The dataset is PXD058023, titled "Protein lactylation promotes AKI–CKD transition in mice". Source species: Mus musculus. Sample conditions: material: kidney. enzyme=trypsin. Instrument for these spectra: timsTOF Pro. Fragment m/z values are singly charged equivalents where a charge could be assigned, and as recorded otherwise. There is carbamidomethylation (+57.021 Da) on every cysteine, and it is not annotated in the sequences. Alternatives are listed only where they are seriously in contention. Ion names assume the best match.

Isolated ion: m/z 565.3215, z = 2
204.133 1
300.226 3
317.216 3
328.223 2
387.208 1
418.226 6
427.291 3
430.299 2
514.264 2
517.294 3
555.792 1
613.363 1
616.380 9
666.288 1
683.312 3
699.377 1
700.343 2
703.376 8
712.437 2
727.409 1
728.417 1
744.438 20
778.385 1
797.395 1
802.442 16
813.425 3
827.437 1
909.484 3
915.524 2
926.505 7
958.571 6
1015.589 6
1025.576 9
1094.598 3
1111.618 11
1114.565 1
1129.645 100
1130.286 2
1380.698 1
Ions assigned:
y2 204.133
y3 317.216
y4 430.299
b4 514.264
y5 616.380
b5-NH3 683.312
b5 700.343
y6-NH3 727.409
y6 744.438
b6 813.425
b7-NH3 909.484
b7 926.505
y7 958.571
y8 1015.589
Candidate sequences:
- NGK(hib)QWLLGK 90%
Molecular formula: C52H84N14O14; Calculated monoisotopic mass: 1128.6291 Da; Intensity explained: 27%; Bond coverage: 7 of 8; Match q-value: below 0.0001; From protein: Oxaloacetate tautomerase Fahd2a, mitochondrial (Fahd2a, Q3TC72)